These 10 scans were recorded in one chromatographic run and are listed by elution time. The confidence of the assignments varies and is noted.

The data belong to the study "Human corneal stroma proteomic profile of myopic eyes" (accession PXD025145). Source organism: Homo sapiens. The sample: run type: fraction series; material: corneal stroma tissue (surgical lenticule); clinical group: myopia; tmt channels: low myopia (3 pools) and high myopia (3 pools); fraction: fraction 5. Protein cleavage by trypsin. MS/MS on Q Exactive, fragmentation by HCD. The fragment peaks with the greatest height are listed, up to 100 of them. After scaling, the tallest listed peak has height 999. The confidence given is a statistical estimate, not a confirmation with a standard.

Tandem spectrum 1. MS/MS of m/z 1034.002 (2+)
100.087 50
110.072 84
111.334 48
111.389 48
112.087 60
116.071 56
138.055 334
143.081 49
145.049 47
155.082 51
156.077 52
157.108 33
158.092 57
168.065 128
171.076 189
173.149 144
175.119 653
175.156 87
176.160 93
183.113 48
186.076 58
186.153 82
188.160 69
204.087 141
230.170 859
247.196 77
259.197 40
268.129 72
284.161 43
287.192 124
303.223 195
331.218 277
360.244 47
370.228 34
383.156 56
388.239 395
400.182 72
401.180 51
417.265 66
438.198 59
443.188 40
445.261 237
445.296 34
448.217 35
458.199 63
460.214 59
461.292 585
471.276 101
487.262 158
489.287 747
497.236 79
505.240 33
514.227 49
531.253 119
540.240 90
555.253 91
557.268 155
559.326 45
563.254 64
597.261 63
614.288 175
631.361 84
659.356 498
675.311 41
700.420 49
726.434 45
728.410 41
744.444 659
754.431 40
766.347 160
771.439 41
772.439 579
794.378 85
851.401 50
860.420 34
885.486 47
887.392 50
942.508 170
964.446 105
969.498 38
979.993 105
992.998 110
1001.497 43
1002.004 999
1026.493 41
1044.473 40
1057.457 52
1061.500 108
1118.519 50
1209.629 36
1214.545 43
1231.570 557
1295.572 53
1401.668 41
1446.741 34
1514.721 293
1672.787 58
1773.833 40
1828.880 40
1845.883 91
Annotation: y1 175.119; y4 460.214; y5 557.268; y6 614.288; y9++ 458.199; y11++ 563.254; y13 1295.572; b1 331.218; b2 388.239; b3 489.287; b5 659.356; b6 772.439; b7 885.486; b8 942.508; b11 1209.629; y1-H2O 157.108; y1-NH3 158.092; y4-NH3 443.188; y5-NH3 540.240; y6-NH3 597.261; y8-CH4SO 794.378; y9-CH4SO 851.401; y10-CH4SO 964.446; y11-CH4SO 1061.500; y11-CH4SO++ 531.253; y12-CH4SO 1118.519; y13-CH4SO 1231.570; y15-CH4SO 1401.668; y16-CH4SO 1514.721; y18-CH4SO 1672.787; b2-H2O 370.228; b3-H2O 471.276; b6-H2O 754.431; b14-CH4SO 1446.741; b18-CH4SO 1828.880; a1 303.223; a2 360.244; a3 461.292; a5 631.361; a6 744.444; precursor-CH4SO++ 1002.004; int(P[Oxidation]GP) 268.129; int(P[Oxidation]GL) 284.161; int(PP[Oxidation]GD) 383.156; int(P[Oxidation]GPP[Oxidation]G) 438.198; imm. R-NH3 112.087; tag ion 230.170
Potential peptides:
  [TMT6plex]-TGTP[Oxidation]GLP[Oxidation]GPP[Oxidation]GPM[Oxidation]GPP[Oxidation]GDR (45%)
  [TMT6plex]-TGTP[Oxidation]GLP[Oxidation]GPP[Oxidation]GP[Oxidation]MGPP[Oxidation]GDR (20%)

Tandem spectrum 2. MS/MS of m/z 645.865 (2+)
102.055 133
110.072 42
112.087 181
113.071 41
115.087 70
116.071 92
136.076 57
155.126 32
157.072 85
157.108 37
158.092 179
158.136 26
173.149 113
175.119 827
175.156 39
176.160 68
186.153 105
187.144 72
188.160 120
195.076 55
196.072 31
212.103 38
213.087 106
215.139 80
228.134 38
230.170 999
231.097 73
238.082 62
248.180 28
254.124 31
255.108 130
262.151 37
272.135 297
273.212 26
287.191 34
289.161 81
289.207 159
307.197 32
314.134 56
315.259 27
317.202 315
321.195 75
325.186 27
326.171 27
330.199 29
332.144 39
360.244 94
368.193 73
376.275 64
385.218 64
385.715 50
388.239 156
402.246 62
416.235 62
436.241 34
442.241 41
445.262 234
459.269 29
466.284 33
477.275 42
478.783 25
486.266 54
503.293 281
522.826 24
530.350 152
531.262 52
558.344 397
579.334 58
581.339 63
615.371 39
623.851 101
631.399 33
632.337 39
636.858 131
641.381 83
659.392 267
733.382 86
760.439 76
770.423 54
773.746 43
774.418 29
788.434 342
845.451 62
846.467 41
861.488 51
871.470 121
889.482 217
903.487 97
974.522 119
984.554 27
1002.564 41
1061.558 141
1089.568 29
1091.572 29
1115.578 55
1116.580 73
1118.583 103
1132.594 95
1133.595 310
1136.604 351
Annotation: y1 175.119; y2 289.161; y3 402.246; y4 503.293; y5 632.337; y6 733.382; y7 846.467; y8 903.487; y9 974.522; b1 317.202; b2 388.239; b3 445.262; b4 558.344; b5 659.392; b6 788.434; b7 889.482; b8 1002.564; y1-H2O 157.108; y1-NH3 158.092; y2-NH3 272.135; y3-NH3 385.218; y4-NH3 486.266; b5-H2O 641.381; b6-H2O 770.423; b7-H2O 871.470; b8-H2O 984.554; a1 289.207; a2 360.244; a4 530.350; a5 631.399; a6 760.439; a7 861.488; precursor-H2O++ 636.858; int(LT-CO) 187.144; int(TE-H2O) 213.087; int(LT) 215.139; int(LN) 228.134; int(TE) 231.097; int(TET-H2O) 314.134; int(TET) 332.144; imm. E 102.055; imm. R-NH3 112.087; tag ion 230.170
Potential peptides:
  [TMT6plex]-SAGLTETLNR (99%)
Theoretical neutral mass: 1289.7142 Da | Protein: Transforming growth factor-beta-induced protein ig-h3 (TGFBI, Q15582) | Organism: Homo sapiens

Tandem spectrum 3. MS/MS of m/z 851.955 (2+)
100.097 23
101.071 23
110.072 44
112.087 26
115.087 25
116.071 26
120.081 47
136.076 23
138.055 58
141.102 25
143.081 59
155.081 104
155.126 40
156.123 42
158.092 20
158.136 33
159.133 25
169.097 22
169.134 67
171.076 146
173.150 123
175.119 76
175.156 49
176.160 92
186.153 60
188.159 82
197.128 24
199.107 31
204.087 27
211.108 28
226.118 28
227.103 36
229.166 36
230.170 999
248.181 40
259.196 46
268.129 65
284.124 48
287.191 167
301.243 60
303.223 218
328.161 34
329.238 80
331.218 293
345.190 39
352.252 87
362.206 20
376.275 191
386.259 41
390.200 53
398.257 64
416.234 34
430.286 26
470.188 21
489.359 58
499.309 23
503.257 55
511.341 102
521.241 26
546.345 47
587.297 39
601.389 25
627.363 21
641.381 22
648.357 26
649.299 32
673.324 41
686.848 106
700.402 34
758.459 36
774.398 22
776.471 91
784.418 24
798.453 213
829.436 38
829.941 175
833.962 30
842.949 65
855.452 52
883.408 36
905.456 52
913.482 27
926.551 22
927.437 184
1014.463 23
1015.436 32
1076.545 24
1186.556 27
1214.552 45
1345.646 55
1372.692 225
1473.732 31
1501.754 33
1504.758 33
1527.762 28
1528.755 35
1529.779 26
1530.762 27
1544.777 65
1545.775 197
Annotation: y1 376.275; y2 489.359; y5 776.471; y6 913.482; y7 1076.545; y10 1372.692; y10++ 686.848; b1 331.218; b3 499.309; b4 627.363; b6 927.437; b9 1214.552; y5-H2O 758.459; a1 303.223; a9 1186.556; precursor-H2O++ 842.949; imm. Q 101.071; imm. Y 136.076; tag ion 230.170
Potential peptides:
  [TMT6plex]-TPAQYDASELK[TMT6plex] and a sodium ion in place of a proton (+21.982 Da), position not fixed by the fragments (90%)

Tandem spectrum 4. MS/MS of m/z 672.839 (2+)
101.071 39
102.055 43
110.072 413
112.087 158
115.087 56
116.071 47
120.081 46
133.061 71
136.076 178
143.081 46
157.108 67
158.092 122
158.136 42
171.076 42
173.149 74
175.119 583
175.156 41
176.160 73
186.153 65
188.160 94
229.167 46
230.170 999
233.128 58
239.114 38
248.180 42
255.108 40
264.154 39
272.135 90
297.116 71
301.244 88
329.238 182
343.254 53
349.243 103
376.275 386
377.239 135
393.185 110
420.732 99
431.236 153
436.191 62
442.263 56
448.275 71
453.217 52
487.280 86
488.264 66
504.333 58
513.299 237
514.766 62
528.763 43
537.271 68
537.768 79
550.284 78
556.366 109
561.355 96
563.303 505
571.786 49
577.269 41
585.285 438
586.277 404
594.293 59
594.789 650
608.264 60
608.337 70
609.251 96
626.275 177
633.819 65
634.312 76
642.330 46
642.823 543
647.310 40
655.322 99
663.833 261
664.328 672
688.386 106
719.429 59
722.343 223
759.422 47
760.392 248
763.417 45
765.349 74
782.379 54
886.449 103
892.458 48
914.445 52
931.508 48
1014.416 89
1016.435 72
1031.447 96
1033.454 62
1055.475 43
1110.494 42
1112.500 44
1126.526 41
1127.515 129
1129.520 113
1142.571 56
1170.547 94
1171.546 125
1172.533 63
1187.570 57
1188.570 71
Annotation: y1 175.119; y4 431.236; y7 782.379; b1 377.239; b2 448.275; b3 563.303; b5 763.417; b6 914.445; y1-H2O 157.108; y1-NH3 158.092; y2-NH3 272.135; y7-NH3 765.349; a1 349.243; a6 886.449; precursor-H2O++ 663.833; precursor-NH3++ 664.328; imm. R-NH3 112.087; imm. F 120.081; tag ion 230.170
Potential peptides:
  [TMT6plex]-FADLSEAANR and a sodium ion in place of a proton (+21.982 Da), position not fixed by the fragments (90%)
Protein: Vimentin (VIM, P08670) | Organism: Homo sapiens

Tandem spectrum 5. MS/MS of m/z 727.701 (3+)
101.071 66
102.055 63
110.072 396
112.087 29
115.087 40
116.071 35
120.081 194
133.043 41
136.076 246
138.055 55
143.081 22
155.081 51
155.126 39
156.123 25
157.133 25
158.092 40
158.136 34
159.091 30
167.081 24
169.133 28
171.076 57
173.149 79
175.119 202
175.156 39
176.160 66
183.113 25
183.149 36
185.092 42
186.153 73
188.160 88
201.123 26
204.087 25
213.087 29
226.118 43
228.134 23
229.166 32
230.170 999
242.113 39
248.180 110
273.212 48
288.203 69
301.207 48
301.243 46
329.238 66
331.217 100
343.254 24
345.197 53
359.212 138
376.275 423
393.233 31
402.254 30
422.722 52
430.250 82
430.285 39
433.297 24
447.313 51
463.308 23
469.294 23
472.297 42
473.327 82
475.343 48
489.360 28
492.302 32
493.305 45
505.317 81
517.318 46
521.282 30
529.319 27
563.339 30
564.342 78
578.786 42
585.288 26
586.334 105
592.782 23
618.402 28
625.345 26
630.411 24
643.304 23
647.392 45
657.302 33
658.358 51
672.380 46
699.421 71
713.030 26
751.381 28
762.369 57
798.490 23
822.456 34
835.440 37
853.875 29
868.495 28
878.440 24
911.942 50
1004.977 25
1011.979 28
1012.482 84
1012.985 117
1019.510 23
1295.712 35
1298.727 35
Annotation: y1 376.275; y2 475.343; y5 868.495; y6 1019.510; y7++ 578.786; y10++ 762.369; y13++ 911.942; b1 359.212; b2 472.297; b3 529.319; b4 658.358; b6 878.440; b9++ 657.302; b12++ 853.875; a1 331.217; imm. E 102.055; imm. H 110.072; imm. F 120.081; imm. Y 136.076; tag ion 230.170
Potential peptides:
  [TMT6plex]-ELGEYGFHEYTEVK[TMT6plex] with a sodium ion in place of a proton (+21.982 Da); the site is not settled (90%)
Protein: Aldehyde dehydrogenase 1A1 (ALDH1A1, P00352) | Organism: Homo sapiens

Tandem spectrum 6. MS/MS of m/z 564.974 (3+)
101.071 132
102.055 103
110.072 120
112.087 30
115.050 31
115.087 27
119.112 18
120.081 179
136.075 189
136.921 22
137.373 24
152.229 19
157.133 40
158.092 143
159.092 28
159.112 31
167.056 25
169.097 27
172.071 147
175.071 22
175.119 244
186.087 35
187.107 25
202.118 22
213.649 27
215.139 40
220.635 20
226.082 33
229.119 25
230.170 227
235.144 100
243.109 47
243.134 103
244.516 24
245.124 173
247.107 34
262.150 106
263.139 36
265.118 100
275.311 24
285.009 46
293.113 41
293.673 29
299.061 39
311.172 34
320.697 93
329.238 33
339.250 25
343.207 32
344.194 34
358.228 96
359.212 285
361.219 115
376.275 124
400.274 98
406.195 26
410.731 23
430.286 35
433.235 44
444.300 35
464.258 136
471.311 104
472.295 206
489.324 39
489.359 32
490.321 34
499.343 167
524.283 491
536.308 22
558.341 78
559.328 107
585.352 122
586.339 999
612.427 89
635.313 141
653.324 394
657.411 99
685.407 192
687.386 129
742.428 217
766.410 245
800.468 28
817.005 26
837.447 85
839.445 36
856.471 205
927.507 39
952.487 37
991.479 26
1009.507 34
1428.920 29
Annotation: y1 175.119; y2 262.150; y3 361.219; y4 524.283; y5 653.324; y6 766.410; y7 837.447; b1 358.228; b2 471.311; b3 586.339; b4 685.407; b5 742.428; b6 856.471; b7 927.507; y1-NH3 158.092; y2-NH3 245.124; y3-H2O 343.207; y3-NH3 344.194; y5-H2O 635.313; y9-NH3 991.479; b6-NH3 839.445; a3 558.341; a4 657.411; int(VS-CO) 159.112; int(VS-H2O) 169.097; int(GN) 172.071; int(NA) 186.087; int(VS) 187.107; int(LE-CO) 215.139; int(IN[Deamidated]) 229.119; int(YV-CO) 235.144; int(GNA) 243.109; int(LE) 243.134; int(YV) 263.139; int(EY-CO) 265.118; int(EY) 293.113; int(LEY) 406.195; imm. Q 101.071; imm. E 102.055; imm. R-NH3 112.087; imm. Y 136.075; tag ion 230.170
Potential peptides:
  [TMT6plex]-QIN[Deamidated]VGNALEYVSR (65%)
  [TMT6plex]-Q[Deamidated]INVGNALEYVSR (30%)
Protein: Collagen alpha-3(VI) chain (COL6A3, P12111) | Organism: Homo sapiens

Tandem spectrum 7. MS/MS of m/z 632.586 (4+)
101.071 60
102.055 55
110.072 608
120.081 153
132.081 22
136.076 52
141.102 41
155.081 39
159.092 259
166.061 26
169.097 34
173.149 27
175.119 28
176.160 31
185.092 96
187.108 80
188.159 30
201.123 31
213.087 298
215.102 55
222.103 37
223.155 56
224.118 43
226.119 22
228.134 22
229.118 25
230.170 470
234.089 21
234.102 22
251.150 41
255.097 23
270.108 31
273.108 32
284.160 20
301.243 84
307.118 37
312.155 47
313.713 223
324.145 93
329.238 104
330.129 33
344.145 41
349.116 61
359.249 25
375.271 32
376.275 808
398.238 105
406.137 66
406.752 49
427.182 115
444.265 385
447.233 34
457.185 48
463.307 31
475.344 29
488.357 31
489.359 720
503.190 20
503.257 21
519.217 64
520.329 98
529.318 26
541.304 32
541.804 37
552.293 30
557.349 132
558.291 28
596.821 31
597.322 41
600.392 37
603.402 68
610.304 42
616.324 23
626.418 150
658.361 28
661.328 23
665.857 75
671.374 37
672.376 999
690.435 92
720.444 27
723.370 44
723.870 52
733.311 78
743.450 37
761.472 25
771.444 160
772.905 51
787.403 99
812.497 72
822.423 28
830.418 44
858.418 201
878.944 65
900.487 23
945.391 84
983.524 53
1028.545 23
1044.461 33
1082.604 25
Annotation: none made
Potential peptides: none found

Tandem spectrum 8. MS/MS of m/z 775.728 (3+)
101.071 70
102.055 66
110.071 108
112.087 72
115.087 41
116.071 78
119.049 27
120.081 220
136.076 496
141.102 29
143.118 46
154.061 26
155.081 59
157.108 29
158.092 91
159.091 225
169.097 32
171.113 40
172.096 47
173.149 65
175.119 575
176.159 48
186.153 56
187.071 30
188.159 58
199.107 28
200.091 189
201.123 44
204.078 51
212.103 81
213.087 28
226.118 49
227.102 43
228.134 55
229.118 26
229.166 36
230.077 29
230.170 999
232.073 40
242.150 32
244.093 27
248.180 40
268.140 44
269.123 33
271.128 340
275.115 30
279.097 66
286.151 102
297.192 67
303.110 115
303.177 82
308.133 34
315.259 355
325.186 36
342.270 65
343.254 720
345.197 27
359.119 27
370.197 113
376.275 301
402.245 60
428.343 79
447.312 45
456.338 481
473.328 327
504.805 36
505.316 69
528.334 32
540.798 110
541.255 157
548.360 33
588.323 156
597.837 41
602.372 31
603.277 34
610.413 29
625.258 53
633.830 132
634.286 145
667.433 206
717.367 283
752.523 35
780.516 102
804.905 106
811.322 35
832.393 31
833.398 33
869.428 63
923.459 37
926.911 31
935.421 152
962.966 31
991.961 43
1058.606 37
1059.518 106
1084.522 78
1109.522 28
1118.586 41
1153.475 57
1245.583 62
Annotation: y1 175.119; y2 303.177; y3 402.245; y4 588.323; y5 717.367; y6 832.393; y8 1059.518; y10++ 634.286; y16++ 935.421; y17++ 991.961; b1 343.254; b2 456.338; b4 610.413; b5 667.433; b6 780.516; b8 1058.606; y1-H2O 157.108; y1-NH3 158.092; y2-NH3 286.151; y16-NH3++ 926.911; a1 315.259; a2 428.343; a6 752.523; int(GI-CO) 143.118; int(PG) 155.081; int(GI) 171.113; int(DA) 187.071; int(PGG) 212.103; int(LN) 228.134; int(ND) 230.077; int(YD) 279.097; int(IPGG) 325.186; int(NDE) 359.119; int(PGGIYD) 603.277; imm. Q 101.071; imm. E 102.055; imm. R-NH3 112.087; imm. Y 136.076; imm. W 159.091; tag ion 230.170; y6 isotope 833.398
Potential peptides:
  [TMT6plex]-IIPGGIYDADLNDEWVQR + a sodium ion in place of a proton (+21.982 Da) (site open) (90%)
Protein: Cystatin-S (CST4, P01036) | Organism: Homo sapiens

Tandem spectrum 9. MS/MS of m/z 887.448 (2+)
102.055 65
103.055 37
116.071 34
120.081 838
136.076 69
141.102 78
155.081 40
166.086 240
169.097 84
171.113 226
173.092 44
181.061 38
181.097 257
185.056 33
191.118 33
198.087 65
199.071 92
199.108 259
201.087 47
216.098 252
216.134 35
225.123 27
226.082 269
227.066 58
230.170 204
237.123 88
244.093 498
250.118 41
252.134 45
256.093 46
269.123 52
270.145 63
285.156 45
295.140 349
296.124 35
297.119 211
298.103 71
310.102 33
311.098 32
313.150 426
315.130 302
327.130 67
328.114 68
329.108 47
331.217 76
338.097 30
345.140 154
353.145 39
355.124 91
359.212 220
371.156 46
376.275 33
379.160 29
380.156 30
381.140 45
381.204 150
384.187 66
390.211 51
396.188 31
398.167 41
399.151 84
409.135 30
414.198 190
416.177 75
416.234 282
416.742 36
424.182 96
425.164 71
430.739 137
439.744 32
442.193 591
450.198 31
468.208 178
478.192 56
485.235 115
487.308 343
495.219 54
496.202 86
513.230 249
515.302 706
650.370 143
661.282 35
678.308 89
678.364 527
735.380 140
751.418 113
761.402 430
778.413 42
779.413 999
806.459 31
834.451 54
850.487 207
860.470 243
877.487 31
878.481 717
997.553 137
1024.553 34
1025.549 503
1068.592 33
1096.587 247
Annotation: y1 166.086; y2 237.123; y6 678.308; b1 359.212; b2 416.234; b3 515.302; b4 678.364; b5 779.413; b6 878.481; b7 1025.549; b8 1096.587; y6-NH3 661.282; b5-H2O 761.402; b6-H2O 860.470; a1 331.217; a3 487.308; a4 650.370; a5 751.418; a6 850.487; a7 997.553; a8 1068.592; int(AP-CO) 141.102; int(AP) 169.097; int(PT-CO) 171.113; int(EA-CO) 173.092; int(PT-H2O) 181.097; int(TN-H2O) 198.087; int(PT) 199.108; int(EA) 201.087; int(TN) 216.098; int(NE-H2O) 226.082; int(NE) 244.093; int(APT-H2O) 252.134; int(APT) 270.145; int(PTN-H2O) 295.140; int(NEA-H2O) 297.119; int(PTN) 313.150; int(NEA) 315.130; int(TNE-H2O) 327.130; int(TNE) 345.140; int(APTN) 384.187; int(TNEA) 416.177; int(PTNE) 442.193; int(PTNEA) 513.230; imm. E 102.055; imm. F 120.081; imm. Y 136.076; tag ion 230.170
Potential peptides:
  [TMT6plex]-EGVYTVFAPTNEAF (99%)
Theoretical neutral mass: 1772.8824 Da | Protein: Transforming growth factor-beta-induced protein ig-h3 (TGFBI, Q15582) | Organism: Homo sapiens

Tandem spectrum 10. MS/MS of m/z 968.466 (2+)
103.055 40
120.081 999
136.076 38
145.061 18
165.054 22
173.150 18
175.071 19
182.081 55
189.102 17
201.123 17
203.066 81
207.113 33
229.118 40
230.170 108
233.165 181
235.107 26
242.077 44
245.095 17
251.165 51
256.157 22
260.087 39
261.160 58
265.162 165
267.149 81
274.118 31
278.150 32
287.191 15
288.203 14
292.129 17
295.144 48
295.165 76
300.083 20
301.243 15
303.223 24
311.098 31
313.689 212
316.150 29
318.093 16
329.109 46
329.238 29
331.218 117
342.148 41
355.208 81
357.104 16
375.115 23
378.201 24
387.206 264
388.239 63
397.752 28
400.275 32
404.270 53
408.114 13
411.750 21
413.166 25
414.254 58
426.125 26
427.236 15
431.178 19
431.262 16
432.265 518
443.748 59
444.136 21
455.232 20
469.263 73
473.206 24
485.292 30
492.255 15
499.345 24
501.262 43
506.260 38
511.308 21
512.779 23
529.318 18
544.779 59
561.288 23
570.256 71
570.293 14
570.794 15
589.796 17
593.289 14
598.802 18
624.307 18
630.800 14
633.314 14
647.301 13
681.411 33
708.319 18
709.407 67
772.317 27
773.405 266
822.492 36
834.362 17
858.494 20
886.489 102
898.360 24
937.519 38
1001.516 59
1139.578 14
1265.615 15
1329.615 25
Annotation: y1 182.081; y2 295.165; b1 331.218; b2 432.265; b3 529.318; b5 773.405; b6 886.489; b7 1001.516; b2-H2O 414.254; b3-H2O 511.308; b5-CH4SO 709.407; b6-CH4SO 822.492; b7-CH4SO 937.519; b9-CH4SO 1139.578; b11-H2O 1329.615; a1 303.223; a2 404.270; a6 858.494; int(GS) 145.061; int(DS-CO) 175.071; int(LD-CO) 201.123; int(DS) 203.066; int(SF-CO) 207.113; int(LD) 229.118; int(FL-CO) 233.165; int(SF) 235.107; int(SDG-H2O) 242.077; int(PM[Oxidation]) 245.095; int(SDG) 260.087; int(FL) 261.160; int(FF-CO) 267.149; int(GSF-H2O) 274.118; int(GSF) 292.129; int(FF) 295.144; int(DSD-H2O) 300.083; int(LDS) 316.150; int(DSD) 318.093; int(PPM[Oxidation]) 342.148; int(DSDG) 375.115; int(LDSD) 431.178; int(PPM[Oxidation]L) 455.232; int(PM[Oxidation]LD) 473.206; int(PPM[Oxidation]LD) 570.256; imm. F 120.081; imm. Y 136.076; tag ion 230.170
Potential peptides:
  [TMT6plex]-TTPPM[Oxidation]LDSDGSFFLY (90%)
  [TMT6plex]-TTPP[Oxidation]MLDSDGSFFLY (10%)
Theoretical neutral mass: 1934.9175 Da